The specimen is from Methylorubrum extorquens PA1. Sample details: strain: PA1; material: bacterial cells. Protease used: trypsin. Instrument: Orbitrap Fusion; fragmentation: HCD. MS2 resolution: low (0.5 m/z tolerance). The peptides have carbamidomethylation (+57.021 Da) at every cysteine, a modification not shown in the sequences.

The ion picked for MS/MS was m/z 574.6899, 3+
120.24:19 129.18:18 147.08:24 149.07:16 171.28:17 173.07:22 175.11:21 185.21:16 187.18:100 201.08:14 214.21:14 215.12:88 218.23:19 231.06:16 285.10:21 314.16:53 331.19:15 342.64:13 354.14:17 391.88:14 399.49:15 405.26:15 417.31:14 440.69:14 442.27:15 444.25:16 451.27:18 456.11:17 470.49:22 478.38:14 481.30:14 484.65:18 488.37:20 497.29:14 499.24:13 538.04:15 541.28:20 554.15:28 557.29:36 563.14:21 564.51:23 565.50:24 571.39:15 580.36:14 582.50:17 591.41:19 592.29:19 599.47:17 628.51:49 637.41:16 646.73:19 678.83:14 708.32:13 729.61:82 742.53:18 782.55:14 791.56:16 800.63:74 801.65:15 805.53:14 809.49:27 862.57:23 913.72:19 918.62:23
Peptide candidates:
1. TIVVGAGPGGLATALLLAK - almost certain, 99%
PTMs: none; Error: +1.6 ppm; Share of listed intensity explained: 51%; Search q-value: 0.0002; Observed mass: 1721.048 Da; Residues whose order the peaks leave open: T1-I2, V4-A6, P8-G10
Assigned peaks: [(129.18, "y(1)-H2O"), (147.08, "y(1)"), (187.18, "a(2)"), (215.12, "b(2)"), (218.23, "y(2)"), (314.16, "b(3)"), (331.19, "y(3)"), (405.26, "b(10)++"), (444.25, "y(4)"), (497.29, "b(12)++"), (541.28, "b(6)"), (557.29, "y(5)"), (563.14, "y(12)++"), (580.36, "b(7)-H2O"), (591.41, "y(13)++"), (628.51, "y(6)"), (729.61, "y(7)"), (782.55, "y(8)-H2O"), (800.63, "y(8)"), (801.65, "y(8) iso1"), (809.49, "b(10)"), (913.72, "y(9)")]